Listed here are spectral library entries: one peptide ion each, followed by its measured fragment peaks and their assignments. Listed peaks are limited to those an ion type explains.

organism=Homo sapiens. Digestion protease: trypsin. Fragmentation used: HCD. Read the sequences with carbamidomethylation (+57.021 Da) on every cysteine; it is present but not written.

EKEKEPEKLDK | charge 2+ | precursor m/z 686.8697
[
• 129.1023: 5621 y1-H2O
• 130.0864: 1165 y1-NH3
• 147.1123: 2703 y1
• 240.1337: 4857 b2-H2O
• 244.1282: 349 y2-H2O
• 258.1456: 622 b2
• 262.1393: 1996 y2
• 369.1765: 1204 b3-H2O
• 375.2236: 1292 y3
• 387.1861: 1640 b3
• 503.3228: 415 y4
• 515.2808: 344 b4
• 547.2995: 306 b9-H2O²⁺
• 549.2927: 365 y9-H2O²⁺
• 604.8104: 1295 b10-H2O²⁺
• 613.8162: 1085 b10²⁺
• 622.3444: 1239 y10²⁺
• 626.3118: 1649 b5-H2O
• 644.3300: 1082 b5
• 677.8632: 10000 prec-H2O²⁺
• 729.4145: 3444 y6
• 840.4337: 459 y7-H2O
• 858.4528: 1208 y7
• 986.5483: 1503 y8
• 1115.6000: 1882 y9
]
Estimated confidence: 99%